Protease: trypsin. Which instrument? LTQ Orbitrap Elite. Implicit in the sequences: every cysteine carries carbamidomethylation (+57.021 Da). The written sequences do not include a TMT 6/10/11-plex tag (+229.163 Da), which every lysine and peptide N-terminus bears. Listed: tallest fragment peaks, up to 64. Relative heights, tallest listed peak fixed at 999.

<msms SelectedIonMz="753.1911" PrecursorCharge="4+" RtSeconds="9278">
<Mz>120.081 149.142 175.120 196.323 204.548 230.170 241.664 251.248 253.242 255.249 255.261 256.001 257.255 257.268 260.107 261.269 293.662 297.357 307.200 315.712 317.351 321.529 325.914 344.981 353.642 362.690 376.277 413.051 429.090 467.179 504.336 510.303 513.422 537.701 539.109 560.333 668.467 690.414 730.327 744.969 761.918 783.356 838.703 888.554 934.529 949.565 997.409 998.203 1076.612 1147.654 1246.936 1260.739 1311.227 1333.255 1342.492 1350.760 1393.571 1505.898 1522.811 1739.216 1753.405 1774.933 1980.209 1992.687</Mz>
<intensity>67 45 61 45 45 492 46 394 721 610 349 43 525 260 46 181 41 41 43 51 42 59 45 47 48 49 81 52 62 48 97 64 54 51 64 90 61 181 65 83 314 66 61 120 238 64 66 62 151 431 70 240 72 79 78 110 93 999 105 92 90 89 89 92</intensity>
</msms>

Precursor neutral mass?
3008.735 Da [(m/z − 1.00728) × 4].

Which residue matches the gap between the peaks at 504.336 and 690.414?
The separation is 186.078, consistent with tryptophan (W) at residue mass 186.079.

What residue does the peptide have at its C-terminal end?
Lysine, symbol K.

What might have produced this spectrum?
#1 SKVDMGALFDVPKPFWQK	0.99

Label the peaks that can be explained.
120.081 -> immonium F, 230.170 -> whole tag, 260.107 -> int. MGA, 376.277 -> y1, 504.336 -> y2, 510.303 -> b5++, 690.414 -> y3, 761.918 -> b10++, 888.554 -> b4, 934.529 -> y5, 1076.612 -> b6, 1147.654 -> b7, 1260.739 -> b8, 1522.811 -> b10

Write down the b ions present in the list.
b4, b5, b6, b7, b8 and b10.

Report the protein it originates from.
phosphoenolpyruvate carboxykinase (GTP) (A0A3Q2FEZ2), residues 584 to 601.